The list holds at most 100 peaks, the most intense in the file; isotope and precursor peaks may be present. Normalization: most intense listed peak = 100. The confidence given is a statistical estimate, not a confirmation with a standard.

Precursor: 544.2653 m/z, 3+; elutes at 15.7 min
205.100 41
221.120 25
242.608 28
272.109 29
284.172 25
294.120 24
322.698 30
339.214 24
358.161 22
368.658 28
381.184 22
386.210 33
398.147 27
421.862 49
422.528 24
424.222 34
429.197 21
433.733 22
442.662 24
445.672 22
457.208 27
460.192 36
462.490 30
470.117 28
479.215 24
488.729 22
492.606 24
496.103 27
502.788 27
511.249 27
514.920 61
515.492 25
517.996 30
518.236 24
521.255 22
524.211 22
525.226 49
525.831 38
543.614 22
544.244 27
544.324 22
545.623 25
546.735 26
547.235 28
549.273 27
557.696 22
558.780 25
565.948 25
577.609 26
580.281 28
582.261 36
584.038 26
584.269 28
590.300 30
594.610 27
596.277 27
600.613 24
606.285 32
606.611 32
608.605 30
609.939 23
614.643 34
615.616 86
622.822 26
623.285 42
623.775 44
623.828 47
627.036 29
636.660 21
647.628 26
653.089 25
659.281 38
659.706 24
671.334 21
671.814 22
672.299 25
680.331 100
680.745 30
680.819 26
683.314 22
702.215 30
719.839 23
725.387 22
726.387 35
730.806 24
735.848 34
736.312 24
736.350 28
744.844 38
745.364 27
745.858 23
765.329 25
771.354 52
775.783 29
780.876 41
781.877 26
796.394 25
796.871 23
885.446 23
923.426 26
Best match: AAEDTRDFAGEAIHK (70%)
Ion assignments:
m/z 284.172: y2
m/z 725.387: y7
m/z 622.822: y11²⁺
m/z 680.331: y12²⁺
m/z 744.844: y13²⁺
m/z 582.261: b11²⁺
m/z 671.334: y12-H2O²⁺
m/z 671.814: y12-NH3²⁺
m/z 735.848: y13-H2O²⁺
m/z 771.354: y14-H2O²⁺
m/z 736.350: y13-H2O²⁺ M+1

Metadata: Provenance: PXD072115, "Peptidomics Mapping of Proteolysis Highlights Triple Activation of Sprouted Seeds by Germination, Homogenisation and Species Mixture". Measurements were performed with timsTOF Pro as the instrument.